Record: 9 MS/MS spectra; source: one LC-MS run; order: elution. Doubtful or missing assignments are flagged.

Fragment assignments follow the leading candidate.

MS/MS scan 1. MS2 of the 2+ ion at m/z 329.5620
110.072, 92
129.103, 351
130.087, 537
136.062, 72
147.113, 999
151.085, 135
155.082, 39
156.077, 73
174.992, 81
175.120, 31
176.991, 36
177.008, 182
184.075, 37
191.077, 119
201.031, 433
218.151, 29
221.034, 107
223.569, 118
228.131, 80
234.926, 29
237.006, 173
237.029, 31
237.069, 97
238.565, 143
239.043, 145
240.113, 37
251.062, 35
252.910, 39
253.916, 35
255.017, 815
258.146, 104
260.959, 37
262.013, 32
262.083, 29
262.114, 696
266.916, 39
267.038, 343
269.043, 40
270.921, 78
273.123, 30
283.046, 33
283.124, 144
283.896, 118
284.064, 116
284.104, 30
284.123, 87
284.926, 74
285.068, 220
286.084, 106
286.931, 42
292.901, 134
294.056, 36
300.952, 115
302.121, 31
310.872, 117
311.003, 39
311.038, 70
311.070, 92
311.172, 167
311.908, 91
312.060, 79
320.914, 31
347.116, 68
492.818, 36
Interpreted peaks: nothing assigned
Candidates, best first: no reliable match

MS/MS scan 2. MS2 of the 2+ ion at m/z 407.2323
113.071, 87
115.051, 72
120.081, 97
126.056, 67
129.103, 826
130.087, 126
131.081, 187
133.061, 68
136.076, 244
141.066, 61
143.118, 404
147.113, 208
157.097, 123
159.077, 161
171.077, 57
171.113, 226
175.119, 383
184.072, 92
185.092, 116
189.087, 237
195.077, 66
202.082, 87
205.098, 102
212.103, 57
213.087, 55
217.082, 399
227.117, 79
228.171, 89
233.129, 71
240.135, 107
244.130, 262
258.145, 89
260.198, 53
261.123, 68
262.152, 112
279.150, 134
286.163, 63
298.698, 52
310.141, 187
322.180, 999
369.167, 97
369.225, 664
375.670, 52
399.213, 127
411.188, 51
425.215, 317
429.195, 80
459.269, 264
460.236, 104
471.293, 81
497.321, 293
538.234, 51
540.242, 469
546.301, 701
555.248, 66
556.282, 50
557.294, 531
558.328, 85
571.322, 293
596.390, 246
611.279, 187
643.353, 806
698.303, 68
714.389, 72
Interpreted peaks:
ion	m/z
a2	143.118
b2	171.113
y1	175.119
y6++	322.180
y4	459.269
y5	546.301
y6	643.353
y7	714.389
Candidates, best first: {"VAPSNAVR": "very likely"}
Mods: none; Formula: C34H60N12O11; Theoretical neutral mass: 812.4505 Da; Share of listed intensity explained: 30%

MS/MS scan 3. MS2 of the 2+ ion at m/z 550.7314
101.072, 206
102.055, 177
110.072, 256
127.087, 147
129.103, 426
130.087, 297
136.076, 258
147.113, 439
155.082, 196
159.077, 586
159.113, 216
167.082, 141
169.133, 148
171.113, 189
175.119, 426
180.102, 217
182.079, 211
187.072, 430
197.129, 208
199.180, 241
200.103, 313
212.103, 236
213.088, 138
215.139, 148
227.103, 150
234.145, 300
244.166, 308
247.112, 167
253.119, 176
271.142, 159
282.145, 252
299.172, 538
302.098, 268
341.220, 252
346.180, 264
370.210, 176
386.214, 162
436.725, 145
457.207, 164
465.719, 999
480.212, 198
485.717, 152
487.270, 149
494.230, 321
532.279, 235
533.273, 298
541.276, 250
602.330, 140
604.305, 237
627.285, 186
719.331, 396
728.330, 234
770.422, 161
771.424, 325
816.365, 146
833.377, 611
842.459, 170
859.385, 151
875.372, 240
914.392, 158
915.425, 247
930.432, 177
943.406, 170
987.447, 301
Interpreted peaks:
ion	m/z
immonium E	102.055
y1-H2O	129.103
y1-NH3	130.087
y1	147.113
a2	159.077
b2	187.072
b3	302.098
y4	480.212
y5	627.285
y6	728.330
y8	914.392
Candidates, best first: {"DADATFGM(ox)EK": "very likely"}
Mods: oxidation on M8; Formula: C45H69N11O19S; Theoretical neutral mass: 1099.4492 Da; Share of listed intensity explained: 21%; Protein match: Condensin-2 complex subunit H2 (NCAPH2, A0A8V0XLC3); Location: 221-230
Further peaks fit a co-eluting peptide: LGPNDNDTVR/2 at m/z 550.77, with b2 171.113, y1 175.119, y5 604.305, y6 719.331, y7 833.377, y8 930.432, y9 987.447

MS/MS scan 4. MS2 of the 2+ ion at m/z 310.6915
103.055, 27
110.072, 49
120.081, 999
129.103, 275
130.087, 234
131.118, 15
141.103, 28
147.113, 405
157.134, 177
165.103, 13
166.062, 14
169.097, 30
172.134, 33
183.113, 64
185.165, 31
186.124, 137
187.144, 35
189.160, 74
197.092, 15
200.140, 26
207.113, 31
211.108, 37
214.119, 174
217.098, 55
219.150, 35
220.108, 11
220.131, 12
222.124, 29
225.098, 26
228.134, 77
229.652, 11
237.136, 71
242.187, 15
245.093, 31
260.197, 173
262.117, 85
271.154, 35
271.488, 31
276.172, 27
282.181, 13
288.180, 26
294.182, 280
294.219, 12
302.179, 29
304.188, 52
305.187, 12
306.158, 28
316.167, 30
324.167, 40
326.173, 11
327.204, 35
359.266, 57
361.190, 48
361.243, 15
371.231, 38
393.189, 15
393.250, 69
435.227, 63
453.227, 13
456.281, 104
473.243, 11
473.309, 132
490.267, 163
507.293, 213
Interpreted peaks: nothing assigned
Candidates, best first: no peptide assigned

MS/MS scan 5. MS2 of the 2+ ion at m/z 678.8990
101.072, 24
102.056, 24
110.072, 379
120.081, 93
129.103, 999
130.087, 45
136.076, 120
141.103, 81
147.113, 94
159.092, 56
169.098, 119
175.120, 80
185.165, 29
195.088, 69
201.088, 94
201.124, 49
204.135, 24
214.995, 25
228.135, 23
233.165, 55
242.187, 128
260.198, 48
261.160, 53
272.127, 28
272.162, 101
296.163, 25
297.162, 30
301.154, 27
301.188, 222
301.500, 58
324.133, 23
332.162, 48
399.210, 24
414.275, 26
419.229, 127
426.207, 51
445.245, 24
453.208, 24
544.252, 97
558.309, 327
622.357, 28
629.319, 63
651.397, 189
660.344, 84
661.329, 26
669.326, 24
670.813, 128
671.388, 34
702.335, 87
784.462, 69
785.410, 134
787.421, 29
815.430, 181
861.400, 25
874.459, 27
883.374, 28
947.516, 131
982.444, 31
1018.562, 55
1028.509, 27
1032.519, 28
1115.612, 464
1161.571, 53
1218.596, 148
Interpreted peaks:
ion	m/z
immonium Q	101.072
immonium E	102.056
y1-H2O	129.103
y1-NH3	130.087
immonium Y	136.076
y1	147.113
y2	204.135
b2	242.187
y3	301.188
int(PAY)	332.162
y4	414.275
int(PAYL)	445.245
y10++	558.309
y11++	622.357
y7	784.462
y8	947.516
y9	1018.562
y10	1115.612
Candidates, best first: {"LKPAYLEQLPGK": "near certain"}
Mods: none; Formula: C64H105N15O17; Theoretical neutral mass: 1355.7813 Da; Share of listed intensity explained: 47%; Protein match: Glutathione S-transferase 2 (GSTM2, P20136); Location: 123-134

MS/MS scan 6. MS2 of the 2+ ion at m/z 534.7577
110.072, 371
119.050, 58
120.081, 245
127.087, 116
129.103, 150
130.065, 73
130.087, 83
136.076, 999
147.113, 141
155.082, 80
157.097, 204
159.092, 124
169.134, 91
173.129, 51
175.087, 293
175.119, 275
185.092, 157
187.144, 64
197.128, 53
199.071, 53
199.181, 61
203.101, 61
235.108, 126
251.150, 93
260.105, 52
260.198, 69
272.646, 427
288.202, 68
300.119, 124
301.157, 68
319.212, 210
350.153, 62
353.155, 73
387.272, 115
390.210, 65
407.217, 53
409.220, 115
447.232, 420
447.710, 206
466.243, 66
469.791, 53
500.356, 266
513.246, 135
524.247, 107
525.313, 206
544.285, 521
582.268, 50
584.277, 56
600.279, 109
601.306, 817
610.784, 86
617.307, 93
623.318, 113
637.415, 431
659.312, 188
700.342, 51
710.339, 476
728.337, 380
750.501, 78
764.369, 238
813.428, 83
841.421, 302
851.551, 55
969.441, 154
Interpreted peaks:
ion	m/z
y1-H2O	129.103
y1-NH3	130.087
y1	147.113
b2	260.105
y2	260.198
y8	969.441
Candidates, best first: {"VC(cam)SVM(ox)DTLK": "likely"}
Further peaks fit a co-eluting peptide: DFIHSQLYGPGTNR/3 at m/z 535.60, with y1 175.119, y3 390.210, y4 447.232, b4 513.246, y5 544.285, b5 600.279, y6 601.306, b6 728.337, y7 764.369, b7 841.421

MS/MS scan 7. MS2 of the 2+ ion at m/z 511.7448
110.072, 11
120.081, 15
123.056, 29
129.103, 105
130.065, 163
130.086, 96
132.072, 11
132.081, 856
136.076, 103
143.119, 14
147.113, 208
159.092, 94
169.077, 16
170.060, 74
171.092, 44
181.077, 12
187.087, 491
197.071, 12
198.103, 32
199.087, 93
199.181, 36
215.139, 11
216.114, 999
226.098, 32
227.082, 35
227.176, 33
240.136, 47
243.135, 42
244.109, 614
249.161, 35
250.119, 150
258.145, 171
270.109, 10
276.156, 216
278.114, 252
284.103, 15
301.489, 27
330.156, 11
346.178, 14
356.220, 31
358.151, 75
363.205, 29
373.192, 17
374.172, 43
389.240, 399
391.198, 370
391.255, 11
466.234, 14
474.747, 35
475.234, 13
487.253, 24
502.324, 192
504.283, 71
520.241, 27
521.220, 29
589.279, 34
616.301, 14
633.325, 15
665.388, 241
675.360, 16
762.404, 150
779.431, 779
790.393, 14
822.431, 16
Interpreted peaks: nothing assigned
Candidates, best first: unassigned

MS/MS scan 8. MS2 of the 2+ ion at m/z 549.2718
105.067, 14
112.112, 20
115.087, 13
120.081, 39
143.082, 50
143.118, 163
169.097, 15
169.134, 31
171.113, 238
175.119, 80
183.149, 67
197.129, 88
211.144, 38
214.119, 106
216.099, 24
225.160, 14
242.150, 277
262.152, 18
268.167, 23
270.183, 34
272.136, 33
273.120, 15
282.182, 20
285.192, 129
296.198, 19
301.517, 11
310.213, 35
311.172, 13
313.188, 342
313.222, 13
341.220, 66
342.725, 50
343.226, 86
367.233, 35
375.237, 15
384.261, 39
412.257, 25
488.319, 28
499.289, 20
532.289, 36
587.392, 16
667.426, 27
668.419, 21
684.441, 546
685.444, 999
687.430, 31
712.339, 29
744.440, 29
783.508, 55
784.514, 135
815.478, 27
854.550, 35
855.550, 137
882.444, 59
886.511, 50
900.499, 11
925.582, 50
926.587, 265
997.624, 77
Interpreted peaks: nothing assigned
Candidates, best first: not identified

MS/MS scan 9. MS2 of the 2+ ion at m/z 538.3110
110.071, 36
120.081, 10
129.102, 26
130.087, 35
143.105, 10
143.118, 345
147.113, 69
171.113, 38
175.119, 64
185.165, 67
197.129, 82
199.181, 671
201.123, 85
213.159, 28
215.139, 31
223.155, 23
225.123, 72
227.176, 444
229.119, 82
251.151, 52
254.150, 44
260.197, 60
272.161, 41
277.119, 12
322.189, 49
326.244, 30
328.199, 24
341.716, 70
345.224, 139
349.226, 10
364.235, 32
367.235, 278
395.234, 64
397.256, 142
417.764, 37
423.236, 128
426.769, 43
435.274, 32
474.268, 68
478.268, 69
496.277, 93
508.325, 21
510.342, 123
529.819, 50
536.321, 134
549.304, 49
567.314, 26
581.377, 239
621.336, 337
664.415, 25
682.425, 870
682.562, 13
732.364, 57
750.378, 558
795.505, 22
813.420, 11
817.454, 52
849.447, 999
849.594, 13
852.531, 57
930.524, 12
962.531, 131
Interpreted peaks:
ion	m/z
immonium F	120.081
int(GL-CO)	143.118
int(GL)	171.113
y1	175.119
int(LV-CO)	185.165
a2	199.181
int(VE-CO)	201.123
int(LV)	213.159
b2	227.176
int(VE)	229.119
int(EF)	277.119
b3	326.244
y3-NH3	328.199
y3	345.224
y4	474.268
y5	621.336
y6-H2O	732.364
y6	750.378
y7	849.447
y8	962.531
Candidates, best first: {"LLVEFEGLR": "near certain"}
Mods: none; Formula: C50H82N12O14; Theoretical neutral mass: 1074.6073 Da; Share of listed intensity explained: 56%; Protein match: Tripartite motif containing 7.1, MHCB region (TRIM7.1, A0A8V0XE61); Location: 354-362

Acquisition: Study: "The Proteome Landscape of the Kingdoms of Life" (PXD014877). Sample details: organism: Gallus gallus; fraction: high-pH fraction 7. Proteins were subjected to digestion with trypsin. Acquired on Q Exactive with HCD.